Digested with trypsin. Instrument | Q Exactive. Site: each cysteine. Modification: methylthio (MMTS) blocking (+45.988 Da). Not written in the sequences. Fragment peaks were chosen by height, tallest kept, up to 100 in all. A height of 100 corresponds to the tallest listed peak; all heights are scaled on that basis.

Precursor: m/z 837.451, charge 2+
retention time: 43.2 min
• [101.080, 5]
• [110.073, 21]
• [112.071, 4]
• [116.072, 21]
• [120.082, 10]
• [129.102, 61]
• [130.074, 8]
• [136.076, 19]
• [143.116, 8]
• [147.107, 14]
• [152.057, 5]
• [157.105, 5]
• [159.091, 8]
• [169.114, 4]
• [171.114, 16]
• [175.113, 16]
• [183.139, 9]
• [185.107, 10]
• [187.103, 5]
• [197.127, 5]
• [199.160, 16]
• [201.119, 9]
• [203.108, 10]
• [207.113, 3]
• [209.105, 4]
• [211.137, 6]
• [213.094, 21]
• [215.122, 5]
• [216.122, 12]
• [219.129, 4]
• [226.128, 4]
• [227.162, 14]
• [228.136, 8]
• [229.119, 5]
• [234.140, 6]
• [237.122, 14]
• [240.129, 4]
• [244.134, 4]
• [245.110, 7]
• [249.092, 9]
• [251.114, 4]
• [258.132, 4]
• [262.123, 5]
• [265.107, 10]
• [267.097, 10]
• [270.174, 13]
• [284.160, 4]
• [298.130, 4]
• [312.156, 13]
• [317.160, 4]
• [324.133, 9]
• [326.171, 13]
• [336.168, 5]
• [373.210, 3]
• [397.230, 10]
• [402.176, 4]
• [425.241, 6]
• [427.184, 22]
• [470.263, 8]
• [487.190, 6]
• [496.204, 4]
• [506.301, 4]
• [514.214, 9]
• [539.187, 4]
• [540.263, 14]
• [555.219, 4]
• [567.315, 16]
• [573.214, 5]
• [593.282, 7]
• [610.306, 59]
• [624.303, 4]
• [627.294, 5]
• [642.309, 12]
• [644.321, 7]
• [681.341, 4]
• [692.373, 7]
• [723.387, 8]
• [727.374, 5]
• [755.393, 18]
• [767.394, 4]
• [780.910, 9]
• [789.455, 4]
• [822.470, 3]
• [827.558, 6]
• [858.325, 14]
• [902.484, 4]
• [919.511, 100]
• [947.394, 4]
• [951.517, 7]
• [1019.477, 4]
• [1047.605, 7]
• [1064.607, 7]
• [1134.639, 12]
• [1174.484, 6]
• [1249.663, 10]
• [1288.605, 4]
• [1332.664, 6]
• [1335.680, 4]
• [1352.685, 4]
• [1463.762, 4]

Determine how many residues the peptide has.
Number of residues: 15.

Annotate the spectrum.
610.306 -> y5, 723.387 -> y6 +I, 919.511 -> y8 +PV, 1047.605 -> y9 +K, 1134.639 -> y10 +S, 1249.663 -> y11 +D, 1463.762 -> y13 +DV, 780.910 -> y14^2 +P, 326.171 -> b3 +IPD, 425.241 -> b4 +V, 540.263 -> b5 +D, 627.294 -> b6 +S, 755.393 -> b7 +K, 951.517 -> b9 +PV, 1064.607 -> b10 +I, 593.282 -> y5-17, 902.484 -> y8-17, 312.156 -> int(PDV), 427.184 -> int(PDVD), 514.214 -> int(PDVDS), 642.309 -> int(PDVDSK), 110.073 -> immonium H

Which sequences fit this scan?
IPDVDSKPVIPHNSR (99%)

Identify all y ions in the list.
y5, y6, y8, y9, y10, y11, y13 and y14.

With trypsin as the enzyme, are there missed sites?
Missed cleavages: none.

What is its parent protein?
1,4-alpha-glucan-branching enzyme (SBE1, P30924), residues 192 to 206; it is shared, with other genes numbering 5.